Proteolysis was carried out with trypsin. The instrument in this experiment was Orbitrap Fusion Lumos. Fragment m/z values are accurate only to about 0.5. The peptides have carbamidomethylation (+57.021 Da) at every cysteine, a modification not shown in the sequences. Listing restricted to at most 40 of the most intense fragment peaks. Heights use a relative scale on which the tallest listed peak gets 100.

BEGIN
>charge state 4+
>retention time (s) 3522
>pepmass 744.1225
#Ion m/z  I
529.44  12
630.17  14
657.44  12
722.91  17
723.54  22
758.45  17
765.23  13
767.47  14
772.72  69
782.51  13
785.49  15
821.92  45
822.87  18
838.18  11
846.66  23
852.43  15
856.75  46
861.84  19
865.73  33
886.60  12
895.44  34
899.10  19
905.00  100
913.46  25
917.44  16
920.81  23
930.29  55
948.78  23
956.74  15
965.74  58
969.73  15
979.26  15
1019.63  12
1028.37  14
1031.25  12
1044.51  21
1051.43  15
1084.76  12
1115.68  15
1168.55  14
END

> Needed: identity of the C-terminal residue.
That is leucine or isoleucine (L/I).

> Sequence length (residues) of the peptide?
A total of 26 residues.

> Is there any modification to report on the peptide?
Nope.

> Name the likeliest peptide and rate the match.
TVTIKTIETRDGEVVSEAMQQQHEML (99%)

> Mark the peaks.
529.44: y4
630.17: b11^2
657.44: y5
722.91: b13^2
772.72: b14^2
785.49: y6
821.92: b15^2
856.75: b16-H2O^2
861.84: b23^3
865.73: b16^2
886.60: b8
913.46: y7
930.29: b17^2
956.74: b18-H2O^2
965.74: b18^2
969.73: b9-H2O
1031.25: b19^2
1044.51: y8
1115.68: y9

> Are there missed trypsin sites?
After K5 and R10; 2 in total.

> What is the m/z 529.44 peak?
That's y4 at m/z 529.44, in other words the last 4 residues (HEML), charge 1+.

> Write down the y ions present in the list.
y4, y5, y6, y7, y8 and y9.